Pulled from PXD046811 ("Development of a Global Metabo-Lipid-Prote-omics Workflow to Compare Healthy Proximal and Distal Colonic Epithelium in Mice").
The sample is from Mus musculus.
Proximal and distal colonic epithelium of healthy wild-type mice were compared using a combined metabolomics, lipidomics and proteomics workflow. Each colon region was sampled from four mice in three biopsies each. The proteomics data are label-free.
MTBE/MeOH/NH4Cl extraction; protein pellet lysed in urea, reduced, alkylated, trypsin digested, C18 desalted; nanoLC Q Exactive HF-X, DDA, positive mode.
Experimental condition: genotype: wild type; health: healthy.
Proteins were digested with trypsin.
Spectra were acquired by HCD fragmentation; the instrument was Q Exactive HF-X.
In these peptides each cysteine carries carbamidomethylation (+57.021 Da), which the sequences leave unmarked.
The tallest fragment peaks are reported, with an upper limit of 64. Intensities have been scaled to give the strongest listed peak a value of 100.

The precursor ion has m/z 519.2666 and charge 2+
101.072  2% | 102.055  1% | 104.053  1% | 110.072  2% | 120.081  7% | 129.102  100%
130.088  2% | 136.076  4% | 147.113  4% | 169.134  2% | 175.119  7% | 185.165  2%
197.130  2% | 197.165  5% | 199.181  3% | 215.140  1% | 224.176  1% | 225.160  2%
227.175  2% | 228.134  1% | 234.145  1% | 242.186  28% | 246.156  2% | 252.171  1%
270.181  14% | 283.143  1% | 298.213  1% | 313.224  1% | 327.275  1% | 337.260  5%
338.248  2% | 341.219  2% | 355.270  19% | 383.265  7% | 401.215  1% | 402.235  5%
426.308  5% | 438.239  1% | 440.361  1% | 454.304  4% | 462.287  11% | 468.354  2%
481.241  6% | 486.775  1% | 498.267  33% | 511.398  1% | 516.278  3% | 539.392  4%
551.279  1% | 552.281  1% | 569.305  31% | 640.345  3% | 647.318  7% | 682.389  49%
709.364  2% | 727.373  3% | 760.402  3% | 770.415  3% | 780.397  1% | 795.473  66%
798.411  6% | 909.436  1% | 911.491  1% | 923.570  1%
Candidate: KMQMPFQK
Conf.: 50%
Alternative assignments: KLEAM(+15.99)TNSK, 10%; something unlisted, 40%
Different peptides fit this precursor.
Observed mass: 1036.519 Da
Peaks accounted for (best match): 147.11 (y1), 909.44 (y7), 129.10 (y1-H2O), 130.09 (y1-NH3), 101.07 (immonium Q), 104.05 (immonium M), 120.08 (immonium F)
Likely interfering peptide: IKIIAPPER (2+), giving 175.12 (y1), 242.19 (b2), 355.27 (b3), 401.22 (y3), 468.35 (b4), 498.27 (y4), 539.39 (b5), 569.31 (y5), 682.39 (y6), 795.47 (y7), 923.57 (y8)